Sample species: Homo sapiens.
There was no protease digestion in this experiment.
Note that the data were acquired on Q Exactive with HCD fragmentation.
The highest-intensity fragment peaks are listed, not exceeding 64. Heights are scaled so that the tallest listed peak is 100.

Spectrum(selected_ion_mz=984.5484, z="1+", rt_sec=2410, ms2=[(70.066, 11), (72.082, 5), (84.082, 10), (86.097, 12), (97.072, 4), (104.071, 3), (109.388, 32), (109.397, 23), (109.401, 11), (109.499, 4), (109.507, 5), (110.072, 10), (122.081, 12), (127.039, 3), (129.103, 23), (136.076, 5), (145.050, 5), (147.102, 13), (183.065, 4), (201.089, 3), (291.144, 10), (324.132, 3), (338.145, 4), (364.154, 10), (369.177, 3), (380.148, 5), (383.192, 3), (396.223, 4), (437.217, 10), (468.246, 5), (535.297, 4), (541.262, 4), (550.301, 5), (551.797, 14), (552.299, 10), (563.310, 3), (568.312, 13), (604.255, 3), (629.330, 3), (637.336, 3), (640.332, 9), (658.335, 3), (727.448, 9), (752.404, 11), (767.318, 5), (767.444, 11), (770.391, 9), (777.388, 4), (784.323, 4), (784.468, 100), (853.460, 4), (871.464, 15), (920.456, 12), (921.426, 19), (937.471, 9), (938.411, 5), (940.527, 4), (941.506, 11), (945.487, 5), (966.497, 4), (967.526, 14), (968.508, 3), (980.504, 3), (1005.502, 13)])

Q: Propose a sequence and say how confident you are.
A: AEPAVQRTL (near certain)

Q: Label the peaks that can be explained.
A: 784.468 -> y7, 201.089 -> b2 +AE, 369.177 -> b4 +PA, 468.246 -> b5 +V, 752.404 -> b7 +QR, 853.460 -> b8 +T, 767.444 -> y7-NH3, 967.526 -> prec-NH3, 396.223 -> internal PAVQ, 70.066 -> Imm-P, 72.082 -> Imm-V, 86.097 -> Imm-L/I

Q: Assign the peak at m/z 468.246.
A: The peak at m/z 468.246 comes from b5, that is, the first 5 residues (AEPAV), charge 1+.

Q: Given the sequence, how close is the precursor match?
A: By calculation the m/z is 984.5473, which means an error of +1.1 ppm.